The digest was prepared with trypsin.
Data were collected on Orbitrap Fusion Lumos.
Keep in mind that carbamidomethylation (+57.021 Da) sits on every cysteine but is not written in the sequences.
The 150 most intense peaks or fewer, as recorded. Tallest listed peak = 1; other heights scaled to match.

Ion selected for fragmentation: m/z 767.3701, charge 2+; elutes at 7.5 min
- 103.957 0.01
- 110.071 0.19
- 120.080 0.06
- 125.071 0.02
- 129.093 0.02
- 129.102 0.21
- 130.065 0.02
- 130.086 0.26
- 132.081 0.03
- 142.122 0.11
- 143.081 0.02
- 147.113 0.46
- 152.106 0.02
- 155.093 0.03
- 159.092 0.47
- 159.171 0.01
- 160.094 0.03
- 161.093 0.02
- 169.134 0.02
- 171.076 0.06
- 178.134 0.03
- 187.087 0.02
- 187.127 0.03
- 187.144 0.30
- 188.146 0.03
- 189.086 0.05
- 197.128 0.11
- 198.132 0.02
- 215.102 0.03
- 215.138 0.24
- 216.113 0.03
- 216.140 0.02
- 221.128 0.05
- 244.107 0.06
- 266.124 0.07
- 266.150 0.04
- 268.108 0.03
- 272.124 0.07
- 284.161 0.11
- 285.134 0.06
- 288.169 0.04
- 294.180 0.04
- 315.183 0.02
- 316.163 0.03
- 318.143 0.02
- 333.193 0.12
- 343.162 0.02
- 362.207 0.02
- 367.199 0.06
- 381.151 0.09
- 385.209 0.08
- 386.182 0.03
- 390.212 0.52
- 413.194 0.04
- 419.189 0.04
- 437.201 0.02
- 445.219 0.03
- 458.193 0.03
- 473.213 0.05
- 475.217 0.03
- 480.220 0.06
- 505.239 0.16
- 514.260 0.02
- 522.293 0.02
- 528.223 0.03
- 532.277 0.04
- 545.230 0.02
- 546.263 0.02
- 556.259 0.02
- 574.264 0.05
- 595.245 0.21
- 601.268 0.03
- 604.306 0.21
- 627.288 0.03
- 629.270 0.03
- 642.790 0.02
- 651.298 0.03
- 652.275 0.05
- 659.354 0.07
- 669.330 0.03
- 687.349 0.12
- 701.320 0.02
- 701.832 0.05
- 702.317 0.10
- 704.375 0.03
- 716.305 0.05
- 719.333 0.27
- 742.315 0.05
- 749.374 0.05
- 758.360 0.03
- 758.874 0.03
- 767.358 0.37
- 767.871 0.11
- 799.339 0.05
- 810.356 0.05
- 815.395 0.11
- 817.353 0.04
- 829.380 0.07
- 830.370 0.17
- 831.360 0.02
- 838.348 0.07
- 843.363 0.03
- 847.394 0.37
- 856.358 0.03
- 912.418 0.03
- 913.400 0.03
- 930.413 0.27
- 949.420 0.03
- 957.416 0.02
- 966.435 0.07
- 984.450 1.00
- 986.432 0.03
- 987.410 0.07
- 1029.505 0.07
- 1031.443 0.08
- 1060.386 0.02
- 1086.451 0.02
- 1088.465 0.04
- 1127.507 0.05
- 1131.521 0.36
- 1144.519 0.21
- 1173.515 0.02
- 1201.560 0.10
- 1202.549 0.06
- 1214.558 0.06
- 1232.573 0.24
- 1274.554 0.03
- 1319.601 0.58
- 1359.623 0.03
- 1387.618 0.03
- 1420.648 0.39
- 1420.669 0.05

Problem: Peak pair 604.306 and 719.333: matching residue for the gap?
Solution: The peaks are 115.027 apart, matching aspartate (D) with residue mass 115.027.

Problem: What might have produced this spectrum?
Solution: ITSTFHQDVDGWK
Reliability: 99%

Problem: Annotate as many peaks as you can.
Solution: 110.071 -> immonium H, 120.080 -> immonium F, 129.102 -> y1-H2O, 130.086 -> y1-NH3, 147.113 -> y1, 159.092 -> immonium W, 160.094 -> immonium W 13C, 161.093 -> int(TS-CO), 171.076 -> int(TS-H2O), 187.144 -> a2, 188.146 -> a2 13C, 189.086 -> int(TS), 197.128 -> b2-H2O, 198.132 -> b2-H2O 13C, 215.102 -> int(DV), 215.138 -> b2, 216.113 -> int(GW-CO), 216.140 -> b2 13C, 244.107 -> int(GW), 266.124 -> int(HQ), 272.124 -> int(VDG), 284.161 -> b3-H2O, 285.134 -> int(FH), 315.183 -> y2-H2O, 316.163 -> y2-NH3, 333.193 -> y2, 343.162 -> int(QDV), 381.151 -> int(HQD), 385.209 -> b4-H2O, 386.182 -> int(TFH), 390.212 -> y3, 413.194 -> int(FHQ), 437.201 -> int(TSTF), 473.213 -> int(STFH), 480.220 -> int(HQDV), 505.239 -> y4, 532.277 -> b5-H2O, 601.268 -> b11++, 604.306 -> y5, 651.298 -> y11-H2O++, 659.354 -> a6, 669.330 -> b6-H2O, 687.349 -> b6, 701.320 -> y6-H2O, 701.832 -> y12-H2O++, 702.317 -> y6-NH3, 719.333 -> y6, 758.360 -> precursor-H2O++, 815.395 -> b7, 829.380 -> y7-H2O, 830.370 -> y7-NH3, 847.394 -> y7, 912.418 -> b8-H2O, 913.400 -> b8-NH3, 930.413 -> b8, 966.435 -> y8-H2O, 984.450 -> y8, 1029.505 -> b9, 1127.507 -> b10-NH3, 1131.521 -> y9, 1144.519 -> b10, 1201.560 -> b11, 1214.558 -> y10-H2O, 1232.573 -> y10, 1319.601 -> y11, 1359.623 -> a12, 1387.618 -> b12, 1420.648 -> y12

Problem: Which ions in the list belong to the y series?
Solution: y1, y2, y3, y4, y5, y6, y7, y8, y9, y10, y11 and y12.

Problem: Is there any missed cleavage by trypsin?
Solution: No missed sites.